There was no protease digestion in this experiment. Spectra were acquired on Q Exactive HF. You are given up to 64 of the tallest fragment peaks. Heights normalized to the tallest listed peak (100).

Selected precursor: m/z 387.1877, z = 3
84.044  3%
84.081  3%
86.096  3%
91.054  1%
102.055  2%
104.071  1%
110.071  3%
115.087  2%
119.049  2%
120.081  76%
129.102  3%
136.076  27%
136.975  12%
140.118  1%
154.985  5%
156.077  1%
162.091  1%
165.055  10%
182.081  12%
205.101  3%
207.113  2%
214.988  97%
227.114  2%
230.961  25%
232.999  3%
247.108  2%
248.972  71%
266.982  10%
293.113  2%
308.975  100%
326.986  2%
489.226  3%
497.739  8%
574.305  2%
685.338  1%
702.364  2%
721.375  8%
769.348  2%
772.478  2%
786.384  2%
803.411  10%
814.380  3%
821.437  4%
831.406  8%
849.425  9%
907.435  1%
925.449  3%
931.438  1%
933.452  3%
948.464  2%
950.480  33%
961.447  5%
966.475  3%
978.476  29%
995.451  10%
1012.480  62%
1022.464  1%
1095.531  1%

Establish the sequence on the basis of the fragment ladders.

Given a precursor m/z of 387.1877 and a charge of 3+, the neutral mass equals 1158.541 Da.

Starting from water plus a proton (19.018), the y series reads from the C-terminus:
y1 182.081: +163.063 = Y
y? 769.348: +587.267 = an unresolved gap
y? 925.449: +156.101 = R
y? 1012.480: +87.031 = S
From the last y ion to the intact peptide (MH+): 147.07 = F

From the N-terminus, the b series, with one proton (1.007) as its origin:
b? 721.375: +720.368 = an unresolved gap
b? 849.425: +128.050 = Q
b? 978.476: +129.051 = E
From the last b ion to the whole peptide (MH+ - H2O): 163.06 = Y

Given the precursor mass, the b ion at 721.375 and the y ion at 769.348 break bonds that are 330.17 apart: an unresolved gap

From these steps alone: FSR(330.17 Da)QEY.

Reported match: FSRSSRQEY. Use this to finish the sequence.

330.17: SSR, 330.165 by calculation
Peptide mass: 1158.542 Da (calculated).

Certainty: 99%
Ion assignments:
  182.081 y1
  769.348 y6
  925.449 y7
  1012.480 y8
  721.375 b6
  849.425 b7
  978.476 b8
  293.113 y2-H2O
  907.435 y7-H2O
  995.451 y8-NH3
  497.739 y8-H2O^2
  961.447 b8-NH3
  207.113 a2
  821.437 a7
  950.480 a8
  84.044 imm. E-H2O
  102.055 imm. E
  120.081 imm. F
  136.076 imm. Y